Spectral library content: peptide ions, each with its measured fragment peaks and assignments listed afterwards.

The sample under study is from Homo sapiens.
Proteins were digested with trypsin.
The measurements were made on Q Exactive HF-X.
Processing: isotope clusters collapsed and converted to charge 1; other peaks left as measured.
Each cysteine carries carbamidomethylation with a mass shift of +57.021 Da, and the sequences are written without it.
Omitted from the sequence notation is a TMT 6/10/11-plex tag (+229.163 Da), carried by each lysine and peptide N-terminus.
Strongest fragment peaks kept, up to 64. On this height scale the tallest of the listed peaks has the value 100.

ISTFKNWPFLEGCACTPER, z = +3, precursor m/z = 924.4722
- 102.055 / 4 [imm(E)]
- 110.072 / 10
- 120.081 / 9 [imm(F)]
- 133.043 / 4 [imm(C(cam))]
- 136.076 / 7
- 158.093 / 5 [y_1-NH3]
- 159.092 / 8 [imm(W)]
- 173.150 / 8
- 175.120 / 49 [y_1]
- 176.160 / 4
- 186.154 / 5
- 188.160 / 5
- 217.134 / 5
- 227.103 / 6
- 230.171 / 100 [tag ion]
- 245.129 / 5
- 248.182 / 6
- 315.260 / 16 [a_1]
- 333.217 / 9
- 343.255 / 18 [b_1]
- 361.212 / 17
- 376.277 / 7
- 384.189 / 13 [y_3-NH3]
- 401.216 / 11 [y_3]
- 430.288 / 7 [b_2]
- 432.249 / 26
- 531.315 / 19
- 644.402 / 12
- 715.441 / 6
- 886.506 / 4
- 950.385 / 21 [y_8]
- 1007.668 / 6 [a_5]
- 1019.497 / 4
- 1035.664 / 12 [b_5]
- 1079.427 / 11 [y_9]
- 1121.712 / 14 [a_6]
- 1133.539 / 5
- 1149.708 / 46 [b_6]
- 1152.673 / 8
- 1180.669 / 6
- 1192.510 / 10 [y_10]
- 1204.576 / 10
- 1307.792 / 63 [a_7]
- 1317.661 / 10
- 1335.787 / 32 [b_7]
- 1339.580 / 9 [y_11]
- 1416.726 / 4
- 1436.633 / 40 [y_12]
- 1487.767 / 7
- 1551.912 / 9 [a_9]
- 1579.910 / 13 [b_9]
- 1622.715 / 6 [y_13]
- 1690.844 / 11
- 1692.997 / 7 [b_10]
- 1693.853 / 8
- 1736.757 / 4 [y_14]
- 1822.038 / 7 [b_11]
- 1830.951 / 7
- 1848.973 / 61
- 2429.167 / 7 [y_18]
- 2599.272 / 8
- 2614.289 / 8
- 2616.294 / 18
- 2771.417 / 34 [prec]
Confidence in the match: confident, 99%

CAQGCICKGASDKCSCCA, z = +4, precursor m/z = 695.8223
- 101.071 / 7 [imm(Q)]
- 116.017 / 12
- 133.043 / 82 [imm(C(cam))]
- 173.150 / 6
- 178.065 / 16
- 188.038 / 8
- 214.102 / 10
- 230.171 / 100 [tag ion]
- 232.076 / 17 [y_2-H2O]
- 233.060 / 16
- 248.071 / 6 [int CS]
- 250.086 / 57 [y_2]
- 321.069 / 8 [int CC]
- 330.271 / 7
- 362.207 / 7 [a_1]
- 390.202 / 32 [b_1]
- 408.101 / 6 [int CSC]
- 410.117 / 10 [y_3]
- 427.288 / 15
- 433.244 / 7 [a_2]
- 461.239 / 38 [b_2]
- 478.265 / 21
- 518.296 / 11 [int CK]
- 575.319 / 18 [int CKG]
- 589.298 / 63 [b_3]
- 629.292 / 8 [b_4-NH3]
- 646.320 / 63 [b_4]
- 663.346 / 20
- 698.315 / 7
- 715.340 / 35
- 778.355 / 17 [a_5]
- 806.349 / 45 [b_5]
- 848.417 / 6
- 919.435 / 11 [b_6]
- 1014.435 / 7 [y_6]
- 1216.500 / 7 [y_8]
- 1408.725 / 11 [a_8]
- 1436.724 / 16 [b_8]
- 1452.738 / 6
- 1493.749 / 21 [b_9]
- 1536.790 / 9 [a_10]
- 1564.783 / 13 [b_10]
- 1584.773 / 8
- 1697.845 / 6
- 1701.814 / 9 [y_11]
- 1766.843 / 47 [b_12]
- 1861.847 / 21 [y_12]
- 1974.930 / 11 [y_13]
- 2086.353 / 12
- 2096.106 / 14 [a_13]
- 2101.013 / 8
- 2124.101 / 32 [b_13]
- 2256.137 / 38 [a_14]
- 2284.136 / 27 [b_14]
- 2343.170 / 44 [a_15]
- 2348.080 / 19
- 2353.156 / 14 [b_15-H2O]
- 2371.167 / 23 [b_15]
- 2388.186 / 6
- 2440.187 / 19
- 2486.191 / 12
- 2503.200 / 70 [a_16]
- 2531.194 / 10 [b_16]
- 2663.232 / 9
Confidence in the match: confident, 99%